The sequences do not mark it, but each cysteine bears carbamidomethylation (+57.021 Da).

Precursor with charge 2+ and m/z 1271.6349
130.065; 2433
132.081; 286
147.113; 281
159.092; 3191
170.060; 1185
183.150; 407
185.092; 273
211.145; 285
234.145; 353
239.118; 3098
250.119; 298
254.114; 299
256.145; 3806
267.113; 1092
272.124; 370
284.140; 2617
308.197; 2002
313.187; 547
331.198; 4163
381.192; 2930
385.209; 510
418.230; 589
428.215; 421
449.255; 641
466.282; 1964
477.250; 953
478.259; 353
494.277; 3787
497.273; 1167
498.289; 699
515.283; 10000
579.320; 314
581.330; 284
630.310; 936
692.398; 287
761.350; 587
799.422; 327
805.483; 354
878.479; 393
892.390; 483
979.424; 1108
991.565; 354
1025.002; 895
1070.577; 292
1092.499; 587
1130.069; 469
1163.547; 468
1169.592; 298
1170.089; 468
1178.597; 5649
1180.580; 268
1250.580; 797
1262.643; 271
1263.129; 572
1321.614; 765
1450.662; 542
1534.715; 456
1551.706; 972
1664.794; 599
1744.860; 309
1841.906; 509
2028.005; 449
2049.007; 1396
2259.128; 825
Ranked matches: {"WPPLP(ox)GTLLTEASALSMMDPSPSK": 0.99}
Modifications: oxidation on P5; Explained intensity: 79%; Protein match: von Willebrand factor C and EGF domain-containing protein (VWCE, Q96DN2); Taxon: Homo sapiens; Observed mass: 2541.255 Da
Ion assignments:
  147.11 y1
  234.15 y2
  331.20 y3
  418.23 y4
  515.28 y5
  630.31 y6
  761.35 y7
  892.39 y8
  979.42 y9
  1092.50 y10
  1163.55 y11
  1250.58 y12
  1321.61 y13
  1450.66 y14
  1551.71 y15
  1664.79 y16
  2049.01 y20
  1025.00 y20²⁺
  2259.13 y22
  1130.07 y22²⁺
  1178.60 y23²⁺
  284.14 b2
  381.19 b3
  494.28 b4
  878.48 b8
  991.57 b9
  313.19 y3-H2O
  497.27 y5-H2O
  1169.59 y23-H2O²⁺
  1170.09 y23-NH3²⁺
  256.15 a2
  466.28 a4
  1263.13 p-NH3²⁺
  183.15 int PL-CO
  185.09 int PS
  211.15 int PL
  254.11 int P(ox)GT-H2O
  272.12 int P(ox)GT
  308.20 int PPL
  385.21 int LP(ox)GT
  159.09 imm(W)

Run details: The specimen is from Homo sapiens. The digesting enzyme was trypsin. Precursor fragmentation: HCD.